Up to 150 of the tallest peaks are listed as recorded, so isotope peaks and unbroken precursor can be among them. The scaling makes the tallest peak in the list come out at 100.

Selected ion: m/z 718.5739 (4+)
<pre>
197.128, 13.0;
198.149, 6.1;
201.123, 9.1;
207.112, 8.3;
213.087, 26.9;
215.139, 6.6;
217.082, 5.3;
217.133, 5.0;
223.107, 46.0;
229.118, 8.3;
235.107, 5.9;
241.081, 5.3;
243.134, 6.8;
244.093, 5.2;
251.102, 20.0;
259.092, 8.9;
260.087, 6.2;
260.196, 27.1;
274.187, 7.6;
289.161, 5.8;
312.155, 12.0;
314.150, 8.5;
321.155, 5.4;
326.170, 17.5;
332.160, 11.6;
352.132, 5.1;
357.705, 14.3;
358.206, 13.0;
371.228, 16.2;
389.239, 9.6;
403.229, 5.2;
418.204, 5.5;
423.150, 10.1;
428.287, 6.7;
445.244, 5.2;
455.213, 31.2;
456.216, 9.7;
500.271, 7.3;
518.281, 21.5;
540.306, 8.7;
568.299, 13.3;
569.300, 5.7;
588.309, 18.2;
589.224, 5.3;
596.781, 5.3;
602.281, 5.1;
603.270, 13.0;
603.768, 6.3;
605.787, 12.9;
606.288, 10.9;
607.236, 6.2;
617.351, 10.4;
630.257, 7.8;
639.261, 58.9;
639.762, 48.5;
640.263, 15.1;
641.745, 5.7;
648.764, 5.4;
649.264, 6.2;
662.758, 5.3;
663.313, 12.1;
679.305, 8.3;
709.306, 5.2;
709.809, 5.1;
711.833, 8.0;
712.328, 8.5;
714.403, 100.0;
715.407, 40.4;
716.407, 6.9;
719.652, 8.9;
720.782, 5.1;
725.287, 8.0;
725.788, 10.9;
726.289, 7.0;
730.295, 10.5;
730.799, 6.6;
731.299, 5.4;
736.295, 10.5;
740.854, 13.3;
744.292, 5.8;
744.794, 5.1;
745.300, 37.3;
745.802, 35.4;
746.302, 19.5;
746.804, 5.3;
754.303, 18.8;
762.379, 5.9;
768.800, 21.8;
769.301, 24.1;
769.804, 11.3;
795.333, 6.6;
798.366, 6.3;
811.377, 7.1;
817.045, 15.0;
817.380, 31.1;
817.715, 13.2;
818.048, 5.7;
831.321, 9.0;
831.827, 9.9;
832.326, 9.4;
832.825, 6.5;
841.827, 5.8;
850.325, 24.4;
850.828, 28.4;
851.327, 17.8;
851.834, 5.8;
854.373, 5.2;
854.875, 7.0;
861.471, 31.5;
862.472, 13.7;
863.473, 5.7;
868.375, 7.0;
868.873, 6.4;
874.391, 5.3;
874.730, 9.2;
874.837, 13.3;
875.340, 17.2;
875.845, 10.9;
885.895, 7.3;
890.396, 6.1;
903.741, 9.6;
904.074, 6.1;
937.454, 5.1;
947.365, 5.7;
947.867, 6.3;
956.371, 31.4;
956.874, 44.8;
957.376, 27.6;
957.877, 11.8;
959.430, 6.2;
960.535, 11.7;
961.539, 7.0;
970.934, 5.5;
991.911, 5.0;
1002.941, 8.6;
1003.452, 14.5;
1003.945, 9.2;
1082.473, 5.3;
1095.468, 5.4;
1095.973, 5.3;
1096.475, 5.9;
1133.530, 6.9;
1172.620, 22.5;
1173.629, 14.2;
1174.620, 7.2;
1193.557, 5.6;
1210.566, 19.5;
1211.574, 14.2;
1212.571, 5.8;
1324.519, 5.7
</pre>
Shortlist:
  YSGDPSFISFAGGYPDPDVFPVEELK, carrying a calcium ion in place of two protons (+37.947 Da) at an undetermined site | 0.90
From protein: Aminotransferase, class I (COPRO5265_0556, B5Y814)
Residues: 25-50
Species: Coprothermobacter proteolyticus
Interpreted peaks:
- 260.20: y2 +LK
- 389.24: y3 +E
- 518.28: y4 +E
- 617.35: y5 +V
- 714.40: y6 +P
- 357.71: y6(2+)
- 861.47: y7 +F
- 960.54: y8 +V
- 1172.62: y10 +PD
- 711.83: y12(2+) +PD(ca)
- 885.90: y16(2+)
- 959.43: y17(2+) +F
- 1002.94: y18(2+) +S
- 251.10: b2 +YS
- 423.15: b4 +GD
- 607.24: b6 +PS
- 754.30: b7 +F
- 371.23: y3-18
- 500.27: y4-18
- 589.22: b6-18
- 736.30: b7-18
- 223.11: a2
- 260.09: internal-SGD
- 312.16: internal-PDV
- 314.15: internal-PSF-18
- 326.17: internal-PVE
- 332.16: internal-PSF
- 445.24: internal-PSFI
- 455.21: internal-PVEE
- 568.30: internal-PVEEL
- 358.21: y6(2+) isotope
- 456.22: internal-PVEE isotope
- 569.30: internal-PVEEL isotope
- 712.33: y12(2+) isotope
- 715.41: y6 isotope
- 716.41: y6 2nd isotope
- 862.47: y7 isotope
- 863.47: y7 2nd isotope
- 961.54: y8 isotope
- 1173.63: y10 isotope

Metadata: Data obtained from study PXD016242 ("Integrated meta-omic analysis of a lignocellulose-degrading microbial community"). Experimental condition: organism: SEM1b microbial consortium (Ruminiclostridium thermocellum, Coprothermobacter proteolyticus, Methanothermobacter thermautotrophicus and others); material: cells from culture; medium: spruce cellulose medium; time: 13 h. The enzyme used for digestion was trypsin. Fragmentation: HCD; instrument: Q Exactive.